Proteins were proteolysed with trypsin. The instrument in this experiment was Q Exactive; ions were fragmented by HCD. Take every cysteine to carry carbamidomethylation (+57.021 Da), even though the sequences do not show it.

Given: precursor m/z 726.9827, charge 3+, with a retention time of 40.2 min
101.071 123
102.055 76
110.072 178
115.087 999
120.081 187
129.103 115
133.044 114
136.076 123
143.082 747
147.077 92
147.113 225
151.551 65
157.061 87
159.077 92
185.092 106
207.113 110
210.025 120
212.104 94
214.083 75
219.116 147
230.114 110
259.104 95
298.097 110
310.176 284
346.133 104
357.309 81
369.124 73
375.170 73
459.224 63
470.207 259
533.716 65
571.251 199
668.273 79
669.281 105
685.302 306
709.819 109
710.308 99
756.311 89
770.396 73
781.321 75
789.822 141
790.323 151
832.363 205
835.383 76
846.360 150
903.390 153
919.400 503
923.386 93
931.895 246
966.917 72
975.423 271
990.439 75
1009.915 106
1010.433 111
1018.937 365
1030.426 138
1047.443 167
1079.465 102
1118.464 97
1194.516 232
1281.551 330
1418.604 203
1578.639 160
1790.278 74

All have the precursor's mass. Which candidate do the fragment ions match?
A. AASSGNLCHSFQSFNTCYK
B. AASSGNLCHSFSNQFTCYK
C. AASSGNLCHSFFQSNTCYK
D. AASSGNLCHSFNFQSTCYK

Option A. b and y ions matched to peaks: 21 for A, 18 for B, 19 for C and 18 for D.

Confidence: 99%
Explained peaks: 101.071 -> immonium Q, 110.072 -> immonium H, 115.087 -> a2, 120.081 -> immonium F, 129.103 -> y1-H2O, 133.044 -> immonium C(cam), 136.076 -> immonium Y, 143.082 -> b2, 147.077 -> y2-NH3 2+, 147.113 -> y1, 159.077 -> internal-AS, 212.104 -> b3-H2O, 230.114 -> b3, 259.104 -> internal-SGN, 298.097 -> internal-CH, 310.176 -> y2, 346.133 -> internal-SSGN, 470.207 -> y3, 571.251 -> y4, 668.273 -> y5-NH3, 685.302 -> y5, 709.819 -> y11 2+, 781.321 -> y12-NH3 2+, 789.822 -> y12 2+, 790.323 -> y12 2+ 13C, 832.363 -> y6, 846.360 -> y13 2+, 903.390 -> y14 2+, 919.400 -> y7, 923.386 -> y15-NH3 2+, 931.895 -> y15 2+, 966.917 -> y16-NH3 2+, 975.423 -> y16 2+, 1009.915 -> y17-H2O 2+, 1010.433 -> y17-NH3 2+, 1018.937 -> y17 2+, 1030.426 -> y8-NH3, 1047.443 -> y8, 1194.516 -> y9, 1281.551 -> y10, 1418.604 -> y11, 1578.639 -> y12